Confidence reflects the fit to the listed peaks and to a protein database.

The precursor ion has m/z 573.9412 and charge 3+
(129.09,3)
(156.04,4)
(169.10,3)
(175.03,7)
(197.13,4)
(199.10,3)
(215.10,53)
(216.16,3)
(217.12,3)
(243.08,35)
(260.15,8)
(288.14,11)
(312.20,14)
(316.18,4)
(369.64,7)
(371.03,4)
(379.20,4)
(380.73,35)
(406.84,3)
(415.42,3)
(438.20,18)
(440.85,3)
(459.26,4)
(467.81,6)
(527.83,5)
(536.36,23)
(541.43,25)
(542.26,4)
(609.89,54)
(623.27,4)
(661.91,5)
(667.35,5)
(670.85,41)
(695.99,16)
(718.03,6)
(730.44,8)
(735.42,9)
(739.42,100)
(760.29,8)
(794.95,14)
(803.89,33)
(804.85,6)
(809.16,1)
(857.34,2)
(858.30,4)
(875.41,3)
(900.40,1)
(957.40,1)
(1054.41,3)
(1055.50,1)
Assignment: IESGDFPVN(+0.98)EYRRH
Confidence: near certain, 99%
Modified residues: deamidation on N9
Elemental formula: C75H110N22O25
Monoisotopic mass: 1718.8012 Da
Bond coverage: 8 of 13
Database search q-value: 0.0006
Precursor neutral mass: 1718.802 Da
Fragment assignments:
ion	m/z
y_1	156.04
a_2	215.10
b_2	243.08
y_2	312.20
y_5^2	380.73
y_6^2	438.20
y_9^2	609.89
y_10^2	667.35
y_11^2 or b_12-18^2	695.99
y_12-18^2	730.44
y_12^2	739.42
y_5	760.29
y_13-18^2	794.95
y_13^2	803.89
y_6-18	857.34
y_6-17	858.30
y_6	875.41
y_8-17	1054.41
y_8-17 iso1	1055.50

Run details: The digesting enzyme was trypsin. Spectra from Orbitrap Fusion, fragmentation method HCD. Fragment m/z values are accurate only to about 0.5.